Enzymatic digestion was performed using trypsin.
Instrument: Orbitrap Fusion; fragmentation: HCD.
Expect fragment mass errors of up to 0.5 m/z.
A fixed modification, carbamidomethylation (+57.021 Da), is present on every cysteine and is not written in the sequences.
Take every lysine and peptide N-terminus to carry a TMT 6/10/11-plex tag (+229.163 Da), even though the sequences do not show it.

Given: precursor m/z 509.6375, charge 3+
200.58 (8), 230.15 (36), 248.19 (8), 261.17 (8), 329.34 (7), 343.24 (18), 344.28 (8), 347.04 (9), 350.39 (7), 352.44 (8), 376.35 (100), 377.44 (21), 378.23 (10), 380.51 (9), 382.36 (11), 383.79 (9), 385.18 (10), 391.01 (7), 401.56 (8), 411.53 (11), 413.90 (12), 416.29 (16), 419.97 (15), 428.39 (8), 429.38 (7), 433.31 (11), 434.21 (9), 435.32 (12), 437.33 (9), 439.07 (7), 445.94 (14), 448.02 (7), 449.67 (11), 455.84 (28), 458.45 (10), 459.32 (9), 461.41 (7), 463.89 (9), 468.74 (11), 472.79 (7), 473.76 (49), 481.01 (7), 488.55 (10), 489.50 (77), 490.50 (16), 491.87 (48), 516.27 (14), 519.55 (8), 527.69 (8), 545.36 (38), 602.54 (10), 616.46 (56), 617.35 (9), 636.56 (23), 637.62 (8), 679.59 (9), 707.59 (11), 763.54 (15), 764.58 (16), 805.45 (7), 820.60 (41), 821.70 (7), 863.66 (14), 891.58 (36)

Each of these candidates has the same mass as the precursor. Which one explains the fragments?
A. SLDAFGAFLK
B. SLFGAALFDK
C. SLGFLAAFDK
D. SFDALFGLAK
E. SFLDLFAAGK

A, sequence SLDAFGAFLK. Looking at matched b and y ions, we get 13 for A, 2 for B, 2 for C, 7 for D and 4 for E.

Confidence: 99%
Assigned peaks:
376.35	y1
489.50	y2
636.56	y3
707.59	y4
764.58	y5
491.87	y7^2
545.36	b3
616.46	b4
763.54	b5
382.36	b5^2
820.60	b6
891.58	b7
437.33	b7-H2O^2
377.44	y1 isotope
490.50	y2 isotope
617.35	b4 isotope
637.62	y3 isotope
821.70	b6 isotope